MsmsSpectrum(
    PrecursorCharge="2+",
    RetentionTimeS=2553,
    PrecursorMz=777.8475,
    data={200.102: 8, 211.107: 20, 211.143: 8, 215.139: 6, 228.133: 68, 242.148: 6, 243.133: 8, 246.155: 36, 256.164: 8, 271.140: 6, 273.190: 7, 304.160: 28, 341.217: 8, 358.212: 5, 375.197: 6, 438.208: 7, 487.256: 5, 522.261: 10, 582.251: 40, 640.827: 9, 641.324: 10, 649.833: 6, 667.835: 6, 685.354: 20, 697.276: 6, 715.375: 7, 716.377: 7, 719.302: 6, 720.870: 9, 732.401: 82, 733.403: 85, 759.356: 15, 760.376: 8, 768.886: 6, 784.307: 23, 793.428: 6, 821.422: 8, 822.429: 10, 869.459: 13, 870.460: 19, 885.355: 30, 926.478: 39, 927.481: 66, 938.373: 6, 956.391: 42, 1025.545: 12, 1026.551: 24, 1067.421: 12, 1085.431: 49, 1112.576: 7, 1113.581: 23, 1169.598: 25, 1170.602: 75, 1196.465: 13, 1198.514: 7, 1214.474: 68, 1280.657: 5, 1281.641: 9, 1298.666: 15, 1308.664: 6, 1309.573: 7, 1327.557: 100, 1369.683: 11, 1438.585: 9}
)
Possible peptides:
  VQIEEATSDYDRE: 0.99
PTMs: none
Formula: C64H99N17O28
Monoisotopic mass: 1553.6845 Da
Precursor error: -2.6 ppm
Backbone bonds with an ion: 9 of 12
Precursor neutral mass: 1553.680 Da
Termini: one end was not made by the enzyme
Order taken from the database: V1-Q2, Y10-D11, R12-E13
Identified fragments: {"y11": 1327.56, "y10": 1214.47, "b2": 228.13, "y9": 1085.43, "y8": 956.39, "y4": 582.25, "y7": 885.36, "y2": 304.16, "y6": 784.31, "b2-NH3": 211.11, "y10-H2O": 1196.47, "y9-H2O": 1067.42, "y12-NH3": 1438.59, "b3": 341.22, "int IE": 243.13, "int IE-CO": 215.14, "y8-H2O": 938.37, "int QI": 242.15, "y12-H2O++": 719.30, "y5": 697.28}

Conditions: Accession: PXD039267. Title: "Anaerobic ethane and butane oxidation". Sample details: organism: enrichment culture dominated by Candidatus Alkanivorans nitratireducens; material: enrichment culture cells; treatment: butane and nitrate; time: Phase 1 (nitrate reduction); setting: anaerobic bioreactor. The enzyme used for digestion was trypsin. Mass spectrometer Q Exactive, fragmentation HCD.